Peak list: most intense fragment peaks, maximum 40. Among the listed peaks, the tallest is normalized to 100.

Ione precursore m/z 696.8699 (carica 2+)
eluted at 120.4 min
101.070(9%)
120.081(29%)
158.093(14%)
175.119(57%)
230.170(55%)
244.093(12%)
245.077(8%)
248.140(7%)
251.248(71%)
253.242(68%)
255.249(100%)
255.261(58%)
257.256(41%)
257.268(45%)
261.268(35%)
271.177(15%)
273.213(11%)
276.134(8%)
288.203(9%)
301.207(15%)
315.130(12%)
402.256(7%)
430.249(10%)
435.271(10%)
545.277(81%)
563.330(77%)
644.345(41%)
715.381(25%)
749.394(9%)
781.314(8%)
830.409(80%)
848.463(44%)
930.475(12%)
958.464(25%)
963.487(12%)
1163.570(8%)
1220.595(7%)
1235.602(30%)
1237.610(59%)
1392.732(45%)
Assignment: (tmt)-AEDVADQFLR - confident
Molecular formula: C58[13C]4H98N15[15N]O20; Monoisotopic mass: 1391.7248 Da; Error: +0.3 ppm; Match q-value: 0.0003; From protein: Surfeit locus protein 4 (A0A3Q2EBB8); Protein positions: 10-19; Measured neutral mass: 1391.725 Da; Residues the ladder does not order: none
Marked peaks:
b3	545.277
b6	830.409
y4	563.330
y1	175.119
intact tag	230.170
precursor	1392.732
y7	848.463
b4	644.345
immonium F	120.081
b5	715.381
b7	958.464
y2-NH3	271.177
b1	301.207
y1-NH3	158.093
a7	930.475
DQ internal	244.093
ADQ internal	315.130
y8	963.487
a1	273.213
b2	430.249
y3	435.271
immonium Q	101.070
y2	288.203
y6	749.394
QF internal	276.134
ED internal	245.077
a2	402.256
QF-CO internal	248.140

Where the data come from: The sample analysed here came from Cyprinodon variegatus. Sample details: run type: fraction series; material: liver; sex: male; TMT mix: 5 ethinyl estradiol 100 ng/L pools and 5 solvent control (DMSO) pools; time: 7 days exposure. Protease: trypsin. The measurements were made on LTQ Orbitrap Elite.